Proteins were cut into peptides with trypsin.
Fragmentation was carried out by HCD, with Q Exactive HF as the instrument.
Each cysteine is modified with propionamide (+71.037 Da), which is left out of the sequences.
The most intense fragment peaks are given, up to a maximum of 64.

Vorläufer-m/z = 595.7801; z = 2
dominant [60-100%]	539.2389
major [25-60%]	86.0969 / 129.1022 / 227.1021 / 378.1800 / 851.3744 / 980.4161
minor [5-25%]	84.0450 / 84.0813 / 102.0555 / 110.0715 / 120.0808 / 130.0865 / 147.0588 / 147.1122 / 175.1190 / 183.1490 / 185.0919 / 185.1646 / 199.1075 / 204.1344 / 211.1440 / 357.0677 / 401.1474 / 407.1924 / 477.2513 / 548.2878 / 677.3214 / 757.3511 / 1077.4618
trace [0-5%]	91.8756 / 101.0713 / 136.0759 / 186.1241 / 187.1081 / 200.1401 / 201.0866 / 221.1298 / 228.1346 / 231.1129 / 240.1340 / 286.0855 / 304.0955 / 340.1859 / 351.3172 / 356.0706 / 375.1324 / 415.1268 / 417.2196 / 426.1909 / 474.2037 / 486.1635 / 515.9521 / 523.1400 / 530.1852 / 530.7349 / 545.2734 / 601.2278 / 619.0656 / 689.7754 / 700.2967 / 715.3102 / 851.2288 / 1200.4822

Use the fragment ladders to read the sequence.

A precursor at m/z 595.7801 with charge 2+ means a neutral mass of 1189.546 Da.

y series, read from the C-terminus, starting from water plus a proton (19.018):
y1 147.1122: +128.0944 = K
y2 204.1344: +57.0222 = G
y3 378.1800: +174.0456 = C(+71.04)
y4 477.2513: +99.0713 = V
y5 548.2878: +71.0365 = A
y6 677.3214: +129.0336 = E
y7 851.3744: +174.0530 = C(+71.04)
y8 980.4161: +129.0417 = E
y9 1077.4618: +97.0457 = P
The gap from the last y ion to the whole peptide (MH+) is 113.09, which corresponds to L/I

The b ladder begins at 1.007 (a proton) and is read from the N-terminus:
b2 211.1440: +210.1367 = a gap, perhaps L/I + P
b3 340.1859: +129.0419 = E

Spectrum assigned to LPECEAVCGK (calc. 1189.547 Da). Note that the steps do not separate L from I.

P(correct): 99%
Peak assignments:
539.2389  y9(2+)
86.0969  imm. L/I
378.1800  y3
851.3744  y7
227.1021  internal PE
129.1022  y1-H2O
980.4161  y8
204.1344  y2
199.1075  internal PE-CO
183.1490  a2
84.0813  imm. K-NH3
147.1122  y1
548.2878  y5
211.1440  b2
677.3214  y6
477.2513  y4
401.1474  internal PEC
84.0450  imm. E-H2O
130.0865  y1-NH3
102.0555  imm. E
1077.4618  y9
375.1324  internal CEA
340.1859  b3
601.2278  internal PECEA
700.2967  internal PECEAV
426.1909  y7(2+)
304.0955  internal EC
474.2037  internal CEAV
286.0855  internal EC-H2O
201.0866  internal EA
186.1241  y2-H2O
187.1081  y2-NH3